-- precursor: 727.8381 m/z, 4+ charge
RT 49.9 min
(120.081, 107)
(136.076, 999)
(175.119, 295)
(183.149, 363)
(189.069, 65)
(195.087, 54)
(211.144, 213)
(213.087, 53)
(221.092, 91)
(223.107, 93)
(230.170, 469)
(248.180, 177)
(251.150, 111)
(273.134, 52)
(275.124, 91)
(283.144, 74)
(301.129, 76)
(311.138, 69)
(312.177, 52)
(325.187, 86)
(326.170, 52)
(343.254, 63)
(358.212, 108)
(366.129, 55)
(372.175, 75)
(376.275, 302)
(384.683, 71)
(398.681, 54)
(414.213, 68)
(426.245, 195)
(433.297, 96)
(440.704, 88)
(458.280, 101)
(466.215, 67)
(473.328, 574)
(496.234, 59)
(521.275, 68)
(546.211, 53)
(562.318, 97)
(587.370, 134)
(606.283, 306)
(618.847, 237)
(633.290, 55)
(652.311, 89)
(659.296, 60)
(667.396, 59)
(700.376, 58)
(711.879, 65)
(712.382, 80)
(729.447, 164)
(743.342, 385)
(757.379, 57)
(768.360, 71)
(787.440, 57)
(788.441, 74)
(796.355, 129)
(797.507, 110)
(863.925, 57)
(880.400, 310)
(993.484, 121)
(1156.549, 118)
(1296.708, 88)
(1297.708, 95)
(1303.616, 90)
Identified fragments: imm(F) 120.081 | imm(Y) 136.076 | y1 175.119 | b2 221.092 | int DPI 326.170 | int PIF 358.212 | int SYD 366.129 | y6++ 372.175 | b7++ 398.681 | int LHY 414.213 | y7++ 440.704 | int PIFY 521.275 | b5 546.211 | y5 606.283 | y10++ 652.311 | b6 659.296 | y6 743.342 | y12++ 757.379 | b19+++ 768.360 | b7 796.355 | y7 880.400 | y8 993.484 | y9 1156.549 | y10 1303.616
Peptide matches:
1. YGMGHLHYASYDPIFYIHHSQTDR: almost certain
Modified residues: none | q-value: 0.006 | Observed mass: 2907.323 Da | Residues whose order the peaks leave open: Y1-G2, M3-H5, Y8-D12, P13-I14, S20-D23

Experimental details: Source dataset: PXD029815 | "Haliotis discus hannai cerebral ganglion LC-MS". The material is from Haliotis discus hannai. The study asks why abalone movement behaviour differs between day and night. Cerebral ganglia of Haliotis discus hannai were collected at midnight (group D) and noon (group L) and compared by TMT quantitative proteomics; the labelled peptide mix was fractionated into 10 fractions, each run once. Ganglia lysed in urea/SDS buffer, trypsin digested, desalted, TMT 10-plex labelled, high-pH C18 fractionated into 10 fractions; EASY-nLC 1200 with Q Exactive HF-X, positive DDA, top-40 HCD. Recorded for this sample: run type: fraction series; material: cerebral ganglion; time of day: 00:00 (group D) and 12:00 (group L) mixed in TMT set. Proteolysis: trypsin. Fragmented by HCD.